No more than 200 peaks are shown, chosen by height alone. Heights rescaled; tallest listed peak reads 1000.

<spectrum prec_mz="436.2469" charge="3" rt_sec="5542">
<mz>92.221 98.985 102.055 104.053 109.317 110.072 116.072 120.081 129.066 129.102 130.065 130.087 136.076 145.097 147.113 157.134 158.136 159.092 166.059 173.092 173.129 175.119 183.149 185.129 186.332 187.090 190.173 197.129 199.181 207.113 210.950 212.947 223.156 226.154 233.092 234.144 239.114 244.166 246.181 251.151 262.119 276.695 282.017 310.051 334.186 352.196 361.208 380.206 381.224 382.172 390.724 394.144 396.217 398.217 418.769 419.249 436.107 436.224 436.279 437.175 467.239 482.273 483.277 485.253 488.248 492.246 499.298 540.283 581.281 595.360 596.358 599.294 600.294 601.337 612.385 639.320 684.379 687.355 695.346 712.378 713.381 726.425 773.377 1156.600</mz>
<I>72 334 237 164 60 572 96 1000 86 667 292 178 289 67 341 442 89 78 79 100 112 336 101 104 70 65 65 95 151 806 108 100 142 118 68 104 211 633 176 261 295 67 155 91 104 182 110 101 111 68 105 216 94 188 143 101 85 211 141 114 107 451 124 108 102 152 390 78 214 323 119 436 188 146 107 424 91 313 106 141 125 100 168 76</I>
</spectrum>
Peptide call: HLFSNLITHPK
Est. probability: 99%
Mods: none
Elemental formula: C61H95N17O15
Cleavages seen: 9 of 10
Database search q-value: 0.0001
Measured neutral mass: 1305.719 Da
Fragment matches: [(147.11, "y(1)"), (244.17, "y(2)"), (381.22, "y(3)"), (482.27, "y(4)"), (595.36, "y(5)"), (251.15, "b(2)"), (398.22, "b(3)"), (485.25, "b(4)"), (599.29, "b(5)"), (712.38, "b(6)"), (129.10, "y(1)-H2O"), (130.09, "y(1)-NH3"), (226.15, "y(2)-H2O"), (380.21, "b(3)-H2O"), (467.24, "b(4)-H2O"), (581.28, "b(5)-H2O"), (695.35, "b(6)-NH3"), (223.16, "a(2)"), (684.38, "a(6)"), (334.19, "internal-ITH-H2O"), (352.20, "internal-ITH"), (110.07, "immonium H"), (120.08, "immonium F"), (483.28, "y(4) isotope"), (596.36, "y(5) isotope"), (600.29, "b(5) isotope"), (713.38, "b(6) isotope")]

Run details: The sample material stems from Arabidopsis thaliana. The study asks which proteins are near the Arabidopsis FRIENDLY (FMT) protein during translation, using TurboID proximity labelling. Seedlings expressing Turbo-FMT or the Turbo-YFP control were labelled with biotin, with or without prior cycloheximide to block translation. Biotinylated proteins were purified and identified by LC-MS/MS. The enzyme used for digestion was trypsin. The mass spectrometer was Q Exactive Plus.